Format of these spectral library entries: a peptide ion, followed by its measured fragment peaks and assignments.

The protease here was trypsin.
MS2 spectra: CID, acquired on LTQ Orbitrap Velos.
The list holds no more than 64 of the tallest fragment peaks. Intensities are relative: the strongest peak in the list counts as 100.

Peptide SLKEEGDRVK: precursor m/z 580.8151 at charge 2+
mz:1067.507 RelativeIntensity:7
mz:1032.533 RelativeIntensity:9
mz:1014.523 RelativeIntensity:20 ion:b9
mz:960.512 RelativeIntensity:12 ion:y8
mz:915.452 RelativeIntensity:11 ion:b8
mz:832.414 RelativeIntensity:60 ion:y7
mz:814.406 RelativeIntensity:28 ion:y7-H2O
mz:759.351 RelativeIntensity:40 ion:b7
mz:742.382 RelativeIntensity:6
mz:704.385 RelativeIntensity:13
mz:703.372 RelativeIntensity:40 ion:y6
mz:685.359 RelativeIntensity:15 ion:y6-H2O
mz:571.816 RelativeIntensity:61 ion:prec-H2O^2
mz:570.817 RelativeIntensity:9
mz:569.737 RelativeIntensity:15
mz:569.297 RelativeIntensity:7 ion:b5-H2O
mz:569.234 RelativeIntensity:11
mz:564.279 RelativeIntensity:27
mz:563.782 RelativeIntensity:25
mz:563.321 RelativeIntensity:36
mz:563.243 RelativeIntensity:15
mz:562.812 RelativeIntensity:18
mz:562.300 RelativeIntensity:27
mz:561.284 RelativeIntensity:47
mz:560.316 RelativeIntensity:9
mz:559.234 RelativeIntensity:5
mz:556.320 RelativeIntensity:24 ion:y5-H2O
mz:550.261 RelativeIntensity:7
mz:549.831 RelativeIntensity:7
mz:549.760 RelativeIntensity:6
mz:544.262 RelativeIntensity:6
mz:537.302 RelativeIntensity:9 ion:y9^2
mz:536.252 RelativeIntensity:6
mz:535.258 RelativeIntensity:5
mz:516.769 RelativeIntensity:74
mz:515.324 RelativeIntensity:15
mz:507.763 RelativeIntensity:41 ion:b9^2
mz:499.258 RelativeIntensity:15
mz:493.766 RelativeIntensity:8
mz:480.758 RelativeIntensity:100 ion:y8^2
mz:471.754 RelativeIntensity:34 ion:y8-H2O^2
mz:458.262 RelativeIntensity:33 ion:b4
mz:451.196 RelativeIntensity:9
mz:447.232 RelativeIntensity:8
mz:446.235 RelativeIntensity:10
mz:440.250 RelativeIntensity:10 ion:b4-H2O
mz:435.224 RelativeIntensity:6
mz:433.187 RelativeIntensity:10
mz:417.211 RelativeIntensity:12
mz:416.710 RelativeIntensity:7 ion:y7^2
mz:414.212 RelativeIntensity:6
mz:407.229 RelativeIntensity:7
mz:402.281 RelativeIntensity:54 ion:y3
mz:389.218 RelativeIntensity:6
mz:338.182 RelativeIntensity:12
mz:329.219 RelativeIntensity:8 ion:b3
mz:329.115 RelativeIntensity:13
mz:322.138 RelativeIntensity:8
mz:304.127 RelativeIntensity:6
mz:301.186 RelativeIntensity:25
mz:283.176 RelativeIntensity:11
mz:274.187 RelativeIntensity:7
mz:251.150 RelativeIntensity:11
mz:175.118 RelativeIntensity:9
ID confidence: 0.99

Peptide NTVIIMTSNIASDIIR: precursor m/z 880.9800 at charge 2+
mz:1586.845 RelativeIntensity:38 ion:b15
mz:1473.758 RelativeIntensity:16 ion:b14
mz:1360.663 RelativeIntensity:13 ion:b13
mz:1333.704 RelativeIntensity:19 ion:y12
mz:1245.649 RelativeIntensity:21 ion:b12
mz:1220.627 RelativeIntensity:28 ion:y11
mz:1205.583 RelativeIntensity:14
mz:1204.601 RelativeIntensity:20
mz:1173.600 RelativeIntensity:16
mz:1158.620 RelativeIntensity:51 ion:b11
mz:1141.612 RelativeIntensity:9
mz:1089.590 RelativeIntensity:39 ion:y10
mz:1088.572 RelativeIntensity:17
mz:1087.583 RelativeIntensity:44 ion:b10
mz:1073.533 RelativeIntensity:29
mz:1073.198 RelativeIntensity:48
mz:1072.863 RelativeIntensity:33
mz:1072.535 RelativeIntensity:28
mz:1035.498 RelativeIntensity:80
mz:1035.168 RelativeIntensity:100
mz:1034.838 RelativeIntensity:60
mz:1034.614 RelativeIntensity:10
mz:1033.590 RelativeIntensity:19
mz:998.140 RelativeIntensity:23
mz:997.814 RelativeIntensity:25
mz:997.476 RelativeIntensity:35
mz:997.147 RelativeIntensity:19
mz:988.547 RelativeIntensity:36 ion:y9
mz:987.563 RelativeIntensity:9
mz:985.556 RelativeIntensity:12
mz:976.457 RelativeIntensity:12
mz:920.509 RelativeIntensity:21
mz:901.511 RelativeIntensity:29 ion:y8
mz:870.419 RelativeIntensity:11
mz:869.936 RelativeIntensity:9
mz:863.466 RelativeIntensity:17
mz:862.976 RelativeIntensity:15
mz:862.412 RelativeIntensity:11
mz:861.469 RelativeIntensity:13
mz:860.453 RelativeIntensity:15 ion:b8
mz:852.421 RelativeIntensity:15
mz:842.454 RelativeIntensity:11 ion:b8-H2O
mz:838.476 RelativeIntensity:13
mz:787.477 RelativeIntensity:10
mz:773.431 RelativeIntensity:46 ion:b7
mz:763.396 RelativeIntensity:9
mz:756.414 RelativeIntensity:18
mz:755.412 RelativeIntensity:11 ion:b7-H2O
mz:730.375 RelativeIntensity:12
mz:718.354 RelativeIntensity:14
mz:717.860 RelativeIntensity:10
mz:709.349 RelativeIntensity:10
mz:686.853 RelativeIntensity:45
mz:685.389 RelativeIntensity:11
mz:674.380 RelativeIntensity:62 ion:y6
mz:603.345 RelativeIntensity:91 ion:y5
mz:585.375 RelativeIntensity:26
mz:575.353 RelativeIntensity:19
mz:541.335 RelativeIntensity:12 ion:b5
mz:516.314 RelativeIntensity:41 ion:y4
mz:428.250 RelativeIntensity:13 ion:b4
mz:413.241 RelativeIntensity:17
mz:401.287 RelativeIntensity:20 ion:y3
mz:288.201 RelativeIntensity:10 ion:y2
ID confidence: 0.99